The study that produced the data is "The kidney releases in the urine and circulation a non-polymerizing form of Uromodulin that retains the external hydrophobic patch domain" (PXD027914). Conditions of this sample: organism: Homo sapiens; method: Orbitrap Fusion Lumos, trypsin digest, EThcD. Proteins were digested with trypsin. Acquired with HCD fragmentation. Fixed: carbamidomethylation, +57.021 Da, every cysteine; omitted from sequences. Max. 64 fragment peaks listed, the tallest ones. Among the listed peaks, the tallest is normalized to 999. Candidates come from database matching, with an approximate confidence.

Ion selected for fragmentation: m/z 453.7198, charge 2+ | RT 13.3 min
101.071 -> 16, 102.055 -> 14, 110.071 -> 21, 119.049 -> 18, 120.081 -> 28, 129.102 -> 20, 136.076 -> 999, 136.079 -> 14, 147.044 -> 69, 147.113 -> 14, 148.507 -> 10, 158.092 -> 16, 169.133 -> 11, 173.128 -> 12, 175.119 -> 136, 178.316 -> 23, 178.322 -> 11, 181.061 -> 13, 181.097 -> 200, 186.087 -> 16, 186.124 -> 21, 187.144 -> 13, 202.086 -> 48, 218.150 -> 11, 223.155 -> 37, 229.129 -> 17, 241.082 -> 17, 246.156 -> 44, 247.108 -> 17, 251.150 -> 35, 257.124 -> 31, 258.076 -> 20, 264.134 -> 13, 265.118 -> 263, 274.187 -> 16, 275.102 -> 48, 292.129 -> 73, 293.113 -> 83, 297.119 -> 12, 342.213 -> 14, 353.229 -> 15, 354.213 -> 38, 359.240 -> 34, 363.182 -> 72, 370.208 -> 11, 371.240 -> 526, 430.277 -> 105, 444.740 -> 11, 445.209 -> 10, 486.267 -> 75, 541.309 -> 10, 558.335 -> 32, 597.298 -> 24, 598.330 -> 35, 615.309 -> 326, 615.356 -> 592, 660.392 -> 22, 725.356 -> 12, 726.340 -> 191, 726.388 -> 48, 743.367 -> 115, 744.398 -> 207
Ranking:
  YQEDPVR, confident, 99%
Modified residues: none | Precursor mass error: +0.8 ppm | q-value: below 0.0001 | Residues the ladder does not order: none
Explained peaks: 101.07 -> Q immonium; 102.06 -> E immonium; 136.08 -> Y immonium; 158.09 -> y1-NH3; 175.12 -> y1; 264.13 -> a2; 274.19 -> y2; 275.10 -> b2-NH3; 292.13 -> b2; 353.23 -> y3-H2O; 354.21 -> y3-NH3; 363.18 -> y6-H2O²⁺; 371.24 -> y3; 445.21 -> precursor-NH3²⁺; 486.27 -> y4; 597.30 -> y5-H2O; 615.31 -> y5; 725.36 -> y6-H2O; 726.34 -> y6-NH3; 743.37 -> y6
Probable co-eluting peptide: YEGQAIAR, charge 2, m/z 454.24; its peaks: 246.16 -> y2; 293.11 -> b2; 359.24 -> y3; 430.28 -> y4; 558.34 -> y5; 615.36 -> y6; 744.40 -> y7